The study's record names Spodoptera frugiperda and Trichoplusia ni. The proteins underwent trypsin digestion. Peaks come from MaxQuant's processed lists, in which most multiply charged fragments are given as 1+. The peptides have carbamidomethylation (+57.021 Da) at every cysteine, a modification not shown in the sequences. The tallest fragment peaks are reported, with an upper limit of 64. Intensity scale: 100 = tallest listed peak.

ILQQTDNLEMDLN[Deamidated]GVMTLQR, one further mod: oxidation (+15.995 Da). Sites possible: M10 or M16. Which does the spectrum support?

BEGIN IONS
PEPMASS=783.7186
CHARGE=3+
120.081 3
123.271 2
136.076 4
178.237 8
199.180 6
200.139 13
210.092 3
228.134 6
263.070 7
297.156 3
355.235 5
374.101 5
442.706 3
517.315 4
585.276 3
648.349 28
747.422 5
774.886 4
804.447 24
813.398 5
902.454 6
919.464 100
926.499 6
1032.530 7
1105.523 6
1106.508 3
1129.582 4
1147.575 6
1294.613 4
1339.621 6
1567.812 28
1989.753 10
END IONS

The site that agrees with y5 at 648.349, y7 at 804.447 and y8 at 919.464 is M10 and not M16. The modification is assigned to M10: ILQQTDNLEM[Oxidation]DLN[Deamidated]GVMTLQR.

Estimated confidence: 99%
Assignments: 517.315 y4, 648.349 y5 +M, 747.422 y6 +V, 804.447 y7 +G, 919.464 y8 +N[Deamidated], 1032.530 y9 +L, 1147.575 y10 +D, 1294.613 y11 +M[Oxidation], 355.235 b3 +ILQ, 813.398 b7, 926.499 b8 +L, 902.454 y8-17, 1129.582 y10-18, 199.180 a2, 200.139 internal-NL-28, 228.134 internal-NL, 263.070 internal-M[Oxidation]D